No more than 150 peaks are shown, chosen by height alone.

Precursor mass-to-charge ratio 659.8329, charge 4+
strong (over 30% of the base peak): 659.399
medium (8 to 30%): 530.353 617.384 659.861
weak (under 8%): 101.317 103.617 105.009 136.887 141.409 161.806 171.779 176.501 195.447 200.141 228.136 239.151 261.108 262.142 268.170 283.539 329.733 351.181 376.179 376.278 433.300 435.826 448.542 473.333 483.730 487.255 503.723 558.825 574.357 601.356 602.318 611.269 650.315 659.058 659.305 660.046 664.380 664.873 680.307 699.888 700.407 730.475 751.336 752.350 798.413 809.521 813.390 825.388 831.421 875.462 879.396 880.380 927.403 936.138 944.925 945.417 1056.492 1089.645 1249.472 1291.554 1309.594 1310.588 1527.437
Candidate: EHANIDAQSGSQAPNPSTTISPGK(+229.16)
Assignment confidence: probable
PTMs: a TMT 6/10/11-plex tag on K24; Calculated mass: 2635.3041 Da; Share of listed intensity explained: 29%; Cleavages seen: 12 of 23; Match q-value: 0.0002
Annotation: NI-CO internal 200.141, NI internal 228.136, b7^2 376.179, y1 376.278, y2 433.300, b9^2 483.730, b10-NH3^2 503.723, y3 530.353, y9^2 558.825, b12-NH3^2 611.269, y4 617.384, y11^2 664.380, b6 680.307, y12^2 699.888, y5 730.475, b7 751.336, b8 879.396, b19-H2O^2 944.925, b13-H2O 1291.554, b13 1309.594, b13 13C 1310.588

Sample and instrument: Species sampled: Mus musculus. Experimental condition: material: brain myelin; mixed conditions: wild type and FA2H knockout at 6, 13 and 17 months. Digestion protease: trypsin. Instrument of acquisition: LTQ Orbitrap Velos. These are deconvoluted peaks, so an ion of higher charge, the precursor included, can appear at its 1+ m/z.